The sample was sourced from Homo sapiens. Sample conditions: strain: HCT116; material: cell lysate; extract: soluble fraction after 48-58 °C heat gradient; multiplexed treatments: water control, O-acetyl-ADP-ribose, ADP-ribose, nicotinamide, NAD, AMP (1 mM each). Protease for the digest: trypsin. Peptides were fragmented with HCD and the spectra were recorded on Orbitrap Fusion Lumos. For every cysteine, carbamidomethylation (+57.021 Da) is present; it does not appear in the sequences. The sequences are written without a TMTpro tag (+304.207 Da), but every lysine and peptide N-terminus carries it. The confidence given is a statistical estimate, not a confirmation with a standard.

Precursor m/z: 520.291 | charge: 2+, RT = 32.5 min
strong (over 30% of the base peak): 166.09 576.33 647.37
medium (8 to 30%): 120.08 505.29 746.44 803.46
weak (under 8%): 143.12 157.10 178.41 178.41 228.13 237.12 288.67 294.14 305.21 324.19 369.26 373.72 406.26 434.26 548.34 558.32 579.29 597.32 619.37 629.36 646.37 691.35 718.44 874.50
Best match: EAAAVGAF [99%]
Modified residues: only the fixed ones | Cleavages seen: 7 of 7 | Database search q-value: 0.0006 | Protein match: Methionine adenosyltransferase 2 subunit beta (MAT2B, Q9NZL9) | Residues: 123-130 | Observed mass: 1038.567 Da | Residues the ladder does not order: none
Ion assignments:
- 166.09: y1
- 237.12: y2
- 294.14: y3
- 434.26: b1
- 505.29: b2
- 576.33: b3
- 647.37: b4
- 746.44: b5
- 803.46: b6
- 874.50: b7
- 558.32: b3-18
- 629.36: b4-18
- 406.26: a1
- 548.34: a3
- 619.37: a4
- 718.44: a5
- 157.10: int(VG)
- 228.13: int(AVG)
- 120.08: Imm-F
- 305.21: intact tag